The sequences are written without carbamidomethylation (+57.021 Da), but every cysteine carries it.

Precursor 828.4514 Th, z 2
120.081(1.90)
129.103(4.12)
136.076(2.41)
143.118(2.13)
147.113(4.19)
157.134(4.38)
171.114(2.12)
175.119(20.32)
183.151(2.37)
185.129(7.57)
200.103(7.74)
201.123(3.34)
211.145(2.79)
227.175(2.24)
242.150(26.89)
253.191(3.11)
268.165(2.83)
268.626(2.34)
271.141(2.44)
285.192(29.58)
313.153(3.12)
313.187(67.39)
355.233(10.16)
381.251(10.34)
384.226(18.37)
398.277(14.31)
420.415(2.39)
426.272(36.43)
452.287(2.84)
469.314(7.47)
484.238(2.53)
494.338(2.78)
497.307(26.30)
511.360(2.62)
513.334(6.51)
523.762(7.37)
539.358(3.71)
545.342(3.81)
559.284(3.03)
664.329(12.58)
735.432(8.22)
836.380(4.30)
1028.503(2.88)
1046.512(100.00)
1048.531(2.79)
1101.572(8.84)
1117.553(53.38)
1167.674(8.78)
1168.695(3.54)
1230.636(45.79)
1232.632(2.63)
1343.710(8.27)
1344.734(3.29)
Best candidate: IAGAIIAPLGDTSVSDR (prob. 0.99)
Calculated monoisotopic mass: 1654.8890 Da
Precursor mass error: -0.5 ppm
Matched intensity: 77%
Species: Paracoccus denitrificans
Measured neutral mass: 1654.888 Da
Order taken from the database: I1-A2, P8-L9, G10-D11, T12-D16
Fragment matches: 175.119 -> y1 | 664.329 -> y6 | 836.380 -> y8 | 1046.512 -> y10 | 523.762 -> y10^2 | 1117.553 -> y11 | 559.284 -> y11^2 | 1230.636 -> y12 | 1343.710 -> y13 | 185.129 -> b2 | 242.150 -> b3 | 313.187 -> b4 | 426.272 -> b5 | 539.358 -> b6 | 1028.503 -> y10-18 | 157.134 -> a2 | 285.192 -> a4 | 398.277 -> a5 | 511.360 -> a6 | 143.118 -> int(LG-28) | 171.114 -> int(LG) | 183.151 -> int(PL-28) | 200.103 -> int(AGA) | 211.145 -> int(PL) | 227.175 -> int(II) | 268.165 -> int(PLG) | 355.233 -> int(GAII) | 484.238 -> int(PLGDT)

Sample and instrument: The sample was obtained from Paracoccus denitrificans PD1222. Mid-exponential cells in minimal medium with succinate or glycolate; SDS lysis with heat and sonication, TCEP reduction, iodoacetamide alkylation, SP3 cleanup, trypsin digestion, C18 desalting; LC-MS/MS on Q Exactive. Conditions of this sample: strain: PD1222; material: cells; time: mid-exponential phase; extract: SDS lysate, tryptic peptides (SP3). Enzymatic digestion was performed using trypsin. Measured on Q Exactive.